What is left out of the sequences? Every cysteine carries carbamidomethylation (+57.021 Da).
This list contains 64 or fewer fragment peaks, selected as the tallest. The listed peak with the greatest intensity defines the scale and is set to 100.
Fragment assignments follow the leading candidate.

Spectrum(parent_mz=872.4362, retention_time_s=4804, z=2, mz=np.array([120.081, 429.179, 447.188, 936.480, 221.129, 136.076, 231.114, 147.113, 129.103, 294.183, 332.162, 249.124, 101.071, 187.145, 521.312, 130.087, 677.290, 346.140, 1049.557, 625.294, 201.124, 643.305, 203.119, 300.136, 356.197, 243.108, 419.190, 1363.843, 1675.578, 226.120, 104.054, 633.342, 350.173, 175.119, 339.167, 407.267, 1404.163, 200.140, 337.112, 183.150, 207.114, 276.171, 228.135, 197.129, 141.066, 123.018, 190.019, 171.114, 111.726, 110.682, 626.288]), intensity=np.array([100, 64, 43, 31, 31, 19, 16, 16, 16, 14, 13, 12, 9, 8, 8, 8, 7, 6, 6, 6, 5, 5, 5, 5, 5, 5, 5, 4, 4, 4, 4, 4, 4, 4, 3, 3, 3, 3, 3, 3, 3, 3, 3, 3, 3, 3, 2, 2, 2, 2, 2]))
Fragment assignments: [(147.113, "y1"), (294.183, "y2"), (407.267, "y3"), (521.312, "y4"), (936.480, "y8"), (1049.557, "y9"), (346.140, "b3"), (447.188, "b4"), (129.103, "y1-H2O"), (130.087, "y1-NH3"), (276.171, "y2-H2O"), (429.179, "b4-H2O"), (677.290, "b6-H2O"), (419.190, "a4"), (171.114, "internal IG"), (200.140, "internal NL-CO"), (221.129, "internal FT-CO"), (228.135, "internal NL"), (231.114, "internal FT-H2O"), (243.108, "internal QN"), (249.124, "internal FT"), (332.162, "internal TFT-H2O"), (350.173, "internal TFT"), (356.197, "internal QNL"), (101.071, "imm(Q)"), (120.081, "imm(F)")]
Proposed peptides:
* (-17.03)-QSFTFTIGTEQNLFK (99%)
Chemical formula: C81H118N18O25; Precursor mass error: +3.6 ppm; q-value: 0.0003; Neutral mass: 1742.858 Da; Order not fixed by the main ion series: Q1-F3, F5-T6, G8-Q11

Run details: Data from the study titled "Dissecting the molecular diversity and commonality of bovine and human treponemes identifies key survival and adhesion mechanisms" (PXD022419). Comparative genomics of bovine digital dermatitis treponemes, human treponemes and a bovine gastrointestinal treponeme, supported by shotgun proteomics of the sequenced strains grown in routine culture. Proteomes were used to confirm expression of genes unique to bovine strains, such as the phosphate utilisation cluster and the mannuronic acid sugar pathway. Recorded for this sample: material: cell pellet. Peptides were produced with trypsin as the protease. Source instrument: Q Exactive.